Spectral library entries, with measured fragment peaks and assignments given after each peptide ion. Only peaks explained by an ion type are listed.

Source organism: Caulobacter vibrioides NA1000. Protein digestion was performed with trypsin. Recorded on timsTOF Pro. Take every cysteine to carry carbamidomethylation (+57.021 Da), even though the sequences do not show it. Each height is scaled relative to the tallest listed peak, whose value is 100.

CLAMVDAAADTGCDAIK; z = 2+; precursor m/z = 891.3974
-----
246.124;12.0 a2
274.118;18.0 b2
345.157;100.0 b3
417.177;24.5 int. AMVD
448.203;13.5 a4
476.198;36.4 b4
575.260;34.1 b5
606.292;10.2 y5
663.308;11.2 y6
690.296;26.2 b6
879.387;54.1 y8
903.407;16.9 b9
950.426;89.3 y9
1021.451;20.2 y10
1092.500;49.1 y11
1207.524;92.1 y12
1306.600;37.4 y13
1437.638;30.2 y14
1522.601;9.7 b15
-----
Est. probability: 0.99

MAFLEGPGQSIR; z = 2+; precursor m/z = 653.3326
-----
284.123;3.6 int. EGP
340.161;4.4 int. GPGQ
350.152;25.7 b3
375.234;7.1 y3
413.212;4.3 y8-H2O++
435.238;3.3 a4
463.233;19.3 b4
469.751;4.0 y9-H2O++
478.763;5.9 y9++
503.296;5.0 y4
592.276;11.5 b5
657.361;33.9 y6
714.386;100.0 y7
843.428;52.1 y8
956.518;13.6 y9
1103.580;14.0 y10
-----
Est. probability: 0.99

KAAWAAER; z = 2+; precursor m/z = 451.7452
-----
230.130;3.8 int. AW-CO
258.123;4.8 int. AW
358.176;3.3 y3-NH3
375.201;17.3 y3
442.739;4.7 p-H2O++
446.238;16.2 y4
457.256;2.9 b4
632.308;52.4 y5
703.350;100.0 y6
757.351;3.1 y7-NH3
774.389;84.5 y7
902.486;29.9 p
-----
Est. probability: 0.99